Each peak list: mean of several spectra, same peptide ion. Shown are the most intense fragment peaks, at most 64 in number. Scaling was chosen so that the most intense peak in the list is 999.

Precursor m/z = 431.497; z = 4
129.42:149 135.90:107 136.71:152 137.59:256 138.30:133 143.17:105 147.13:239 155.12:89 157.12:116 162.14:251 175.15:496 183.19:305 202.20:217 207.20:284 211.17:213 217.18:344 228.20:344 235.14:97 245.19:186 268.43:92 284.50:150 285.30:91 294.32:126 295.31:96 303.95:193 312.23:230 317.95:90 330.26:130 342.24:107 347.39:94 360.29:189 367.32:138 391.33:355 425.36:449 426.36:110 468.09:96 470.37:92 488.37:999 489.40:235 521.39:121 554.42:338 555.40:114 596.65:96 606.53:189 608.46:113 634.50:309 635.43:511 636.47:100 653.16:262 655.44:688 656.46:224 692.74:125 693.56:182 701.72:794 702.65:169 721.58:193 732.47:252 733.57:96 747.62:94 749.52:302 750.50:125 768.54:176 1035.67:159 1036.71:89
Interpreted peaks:
175.15 → y1+
207.20 → a2+
217.18 → b2-H2O+
235.14 → b2+
312.23 → y2+
425.36 → y3+
426.36 → y3+ isotope
554.42 → y4+
555.40 → y4+ isotope
596.65 → y10++
653.16 → y11++
655.44 → y5+
656.46 → y5+ isotope
701.72 → y12++
768.54 → y6+
1035.67 → y9+
1036.71 → y9+ isotope
Likeliest peptide: FSSPLRPGILTELHR
Reliability: 0.99
Also possible: nothing close
Modifications: none
Chemical formula: C78H127N23O21
Calculated mass: 1721.9577 Da
Order not fixed by the main ion series: F1-S2, P7-I9

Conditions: Organism(s): Zea mays. Method used for fragmentation: HCD. Fragments were measured at unit resolution, so match them within 0.5 m/z.